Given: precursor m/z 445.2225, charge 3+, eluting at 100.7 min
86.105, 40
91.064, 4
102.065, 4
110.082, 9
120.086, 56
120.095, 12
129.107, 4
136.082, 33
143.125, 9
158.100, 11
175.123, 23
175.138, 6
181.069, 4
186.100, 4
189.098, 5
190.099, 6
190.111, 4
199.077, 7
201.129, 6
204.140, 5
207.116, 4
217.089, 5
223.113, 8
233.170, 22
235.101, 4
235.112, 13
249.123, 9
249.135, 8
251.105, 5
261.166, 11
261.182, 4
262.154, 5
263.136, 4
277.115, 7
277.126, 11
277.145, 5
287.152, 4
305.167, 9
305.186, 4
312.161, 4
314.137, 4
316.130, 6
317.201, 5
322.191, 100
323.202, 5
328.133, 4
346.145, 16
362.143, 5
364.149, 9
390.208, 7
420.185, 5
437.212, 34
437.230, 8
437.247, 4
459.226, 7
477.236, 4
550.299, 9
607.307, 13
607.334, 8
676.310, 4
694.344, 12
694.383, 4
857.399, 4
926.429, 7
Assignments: 175.123 -> y1 +R, 322.191 -> y2 +F, 437.212 -> y3 +D, 550.299 -> y4 +L, 607.307 -> y5 +G, 694.344 -> y6 +S, 857.399 -> y7 +Y, 261.166 -> b2 +IF, 390.208 -> b3 +E, 477.236 -> b4 +S, 305.167 -> y2-NH3, 420.185 -> y3-NH3, 926.429 -> y8-H2O, 459.226 -> b4-H2O, 233.170 -> a2, 346.145 -> FES-H2O internal, 364.149 -> FES internal
Top hit: IFESYSGLDFR
ID confidence: 99%
Mods: none
Matched intensity: 43%
Cleavages seen: 9 of 10
Precursor neutral mass: 1332.646 Da

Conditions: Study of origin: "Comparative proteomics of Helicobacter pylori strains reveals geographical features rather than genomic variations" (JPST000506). Sample conditions: organism: Helicobacter pylori. The protein sample was treated with trypsin for digestion.